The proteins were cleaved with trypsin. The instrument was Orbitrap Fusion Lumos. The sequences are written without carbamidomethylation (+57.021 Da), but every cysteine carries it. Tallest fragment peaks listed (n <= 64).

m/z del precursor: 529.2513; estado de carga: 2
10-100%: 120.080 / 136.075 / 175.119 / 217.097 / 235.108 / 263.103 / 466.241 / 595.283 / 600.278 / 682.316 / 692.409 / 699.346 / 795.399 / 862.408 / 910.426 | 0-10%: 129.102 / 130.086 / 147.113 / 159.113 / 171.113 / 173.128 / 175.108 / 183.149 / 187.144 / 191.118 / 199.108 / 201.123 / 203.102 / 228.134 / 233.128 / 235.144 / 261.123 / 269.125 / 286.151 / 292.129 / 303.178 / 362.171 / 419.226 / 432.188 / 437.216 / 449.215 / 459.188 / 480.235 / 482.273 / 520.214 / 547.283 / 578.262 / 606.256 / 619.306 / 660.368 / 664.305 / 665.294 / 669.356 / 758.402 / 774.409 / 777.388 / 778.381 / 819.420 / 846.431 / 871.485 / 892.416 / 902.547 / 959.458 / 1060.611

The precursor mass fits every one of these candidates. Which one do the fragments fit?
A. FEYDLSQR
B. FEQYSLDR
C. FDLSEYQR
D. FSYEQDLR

C - FDLSEYQR.

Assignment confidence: 99%
Labelled peaks: 175.119 y1 | 303.178 y2 | 466.241 y3 | 595.283 y4 | 682.316 y5 | 795.399 y6 | 910.426 y7 | 263.103 b2 | 286.151 y2-NH3 | 449.215 y3-NH3 | 578.262 y4-NH3 | 664.305 y5-H2O | 665.294 y5-NH3 | 777.388 y6-H2O | 892.416 y7-H2O | 235.108 a2 | 173.128 int(LS-CO) | 201.123 int(LS) | 292.129 int(YQ) | 120.080 Imm-F | 136.075 Imm-Y